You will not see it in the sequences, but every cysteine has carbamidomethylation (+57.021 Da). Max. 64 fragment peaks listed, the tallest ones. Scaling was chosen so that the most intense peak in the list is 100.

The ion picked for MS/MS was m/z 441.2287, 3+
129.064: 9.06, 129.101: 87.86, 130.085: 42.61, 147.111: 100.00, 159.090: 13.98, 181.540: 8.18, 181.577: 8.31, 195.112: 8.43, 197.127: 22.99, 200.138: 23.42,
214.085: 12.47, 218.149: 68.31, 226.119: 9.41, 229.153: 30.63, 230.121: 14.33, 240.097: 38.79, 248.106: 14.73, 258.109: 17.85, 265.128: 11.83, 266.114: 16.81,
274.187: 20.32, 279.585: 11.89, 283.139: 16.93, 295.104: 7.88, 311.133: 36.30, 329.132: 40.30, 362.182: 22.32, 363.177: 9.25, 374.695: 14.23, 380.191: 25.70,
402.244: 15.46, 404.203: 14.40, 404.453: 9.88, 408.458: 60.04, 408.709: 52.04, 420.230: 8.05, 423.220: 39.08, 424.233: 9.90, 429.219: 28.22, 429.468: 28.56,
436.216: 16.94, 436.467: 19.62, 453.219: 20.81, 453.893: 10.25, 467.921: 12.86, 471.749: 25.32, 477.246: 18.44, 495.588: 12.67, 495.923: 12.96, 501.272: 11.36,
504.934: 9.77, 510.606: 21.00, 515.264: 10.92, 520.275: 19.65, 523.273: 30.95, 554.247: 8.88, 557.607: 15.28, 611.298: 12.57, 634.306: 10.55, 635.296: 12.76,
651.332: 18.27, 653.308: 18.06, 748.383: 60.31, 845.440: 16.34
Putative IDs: {"QGPPPPPQGGRPH": "near certain"}
Modified residues: none; Precursor mass error: -3.4 ppm; Matched intensity: 24%; Bonds covered: 6 of 12; Source protein: Basic salivary proline-rich protein 3 (PRB3, Q04118); Protein positions: 330-342; Taxon: Homo sapiens
Matched peaks: 265.128: b3-H2O, 266.114: b3-NH3, 283.139: b3, 362.182: b4-H2O, 374.695: y7^2, 380.191: b4, 423.220: y8^2, 471.749: y9^2, 477.246: b5, 520.275: y10^2, 523.273: y5, 634.306: y6-NH3, 651.332: y6, 748.383: y7, 845.440: y8

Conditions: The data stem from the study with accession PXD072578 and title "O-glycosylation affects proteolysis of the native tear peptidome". Sample organism: Homo sapiens. Sample conditions: material: tear fluid; extract: endogenous peptides (10 kDa filtrate). Enzyme field: none; sample not digested. Measured on Orbitrap Eclipse (HCD).